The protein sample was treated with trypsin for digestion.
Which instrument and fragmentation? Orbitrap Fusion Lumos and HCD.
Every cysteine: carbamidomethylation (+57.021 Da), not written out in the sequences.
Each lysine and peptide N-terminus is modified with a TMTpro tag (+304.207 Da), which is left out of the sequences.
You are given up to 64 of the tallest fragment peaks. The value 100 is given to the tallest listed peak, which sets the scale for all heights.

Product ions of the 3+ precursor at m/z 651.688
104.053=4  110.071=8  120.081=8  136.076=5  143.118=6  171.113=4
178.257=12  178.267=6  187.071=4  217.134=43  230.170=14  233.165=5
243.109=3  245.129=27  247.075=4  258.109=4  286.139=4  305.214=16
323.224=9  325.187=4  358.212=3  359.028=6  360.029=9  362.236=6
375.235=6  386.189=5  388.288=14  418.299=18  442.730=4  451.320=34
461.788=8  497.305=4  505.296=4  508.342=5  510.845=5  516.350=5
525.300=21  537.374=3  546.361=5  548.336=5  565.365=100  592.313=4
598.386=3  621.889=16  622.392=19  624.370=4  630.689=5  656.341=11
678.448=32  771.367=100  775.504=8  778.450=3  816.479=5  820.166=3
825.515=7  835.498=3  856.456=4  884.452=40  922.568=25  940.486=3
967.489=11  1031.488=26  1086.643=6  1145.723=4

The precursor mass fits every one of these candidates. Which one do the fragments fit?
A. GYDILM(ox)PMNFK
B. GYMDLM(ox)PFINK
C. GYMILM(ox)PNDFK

Choose B, GYMDLM(ox)PFINK. Ion matches (b and y): 4 for A, 12 for B and 5 for C.

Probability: 99%
Matched peaks:
ion	m/z
imm M	104.053
imm F	120.081
imm Y	136.076
int PF-CO	217.134
int PF	245.129
int MD	247.075
whole tag	305.214
int PFI	358.212
b1	362.236
y1	451.320
y5 2+	461.788
a2	497.305
b2	525.300
y2-NH3	548.336
y2	565.365
b3	656.341
y3	678.448
b4	771.367
y4	825.515
a5	856.456
b5	884.452
y5	922.568
b6-CH4SO	967.489
b6	1031.488